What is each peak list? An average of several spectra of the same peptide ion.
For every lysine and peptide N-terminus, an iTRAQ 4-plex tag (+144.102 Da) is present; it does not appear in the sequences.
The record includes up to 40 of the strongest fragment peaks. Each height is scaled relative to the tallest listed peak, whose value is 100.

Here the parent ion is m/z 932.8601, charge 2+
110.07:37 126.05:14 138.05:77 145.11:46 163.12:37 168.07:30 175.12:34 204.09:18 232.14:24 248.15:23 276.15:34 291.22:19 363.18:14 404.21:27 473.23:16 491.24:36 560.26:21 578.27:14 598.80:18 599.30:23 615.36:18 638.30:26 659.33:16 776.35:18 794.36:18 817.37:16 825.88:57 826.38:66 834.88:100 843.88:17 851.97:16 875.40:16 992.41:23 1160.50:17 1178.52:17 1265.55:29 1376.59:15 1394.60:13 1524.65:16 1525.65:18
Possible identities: {"MQS(+79.97)SVSESS(+79.97)FQMGR": "weak, 40%", "MQSSVS(+79.97)ESS(+79.97)FQMGR": "very weak, 20%", "MQS(+79.97)SVSES(+79.97)SFQMGR": "very weak, 20%", "MQSSVS(+79.97)ES(+79.97)SFQMGR": "very weak, 10%"}
The site of the modification is ambiguous.
Protein match: Synaptopodin-2 (Synpo2, Q91YE8)
Location: 538-551
Species: Mus musculus
Peaks accounted for (first sequence): 145.11 intact tag, 175.12 y(1), 232.14 y(2), 248.15 a(1), 276.15 b(1), 363.18 y(3), 404.21 b(2), 473.23 b(3)-H3PO4, 491.24 y(4), 560.26 b(4)-H3PO4, 638.30 y(5), 659.33 b(5)-H3PO4, 794.36 y(7)-H3PO4, 875.40 b(7)-H3PO4

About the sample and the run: Sampled organism(s): Mus musculus. Fragment ions were generated by HCD.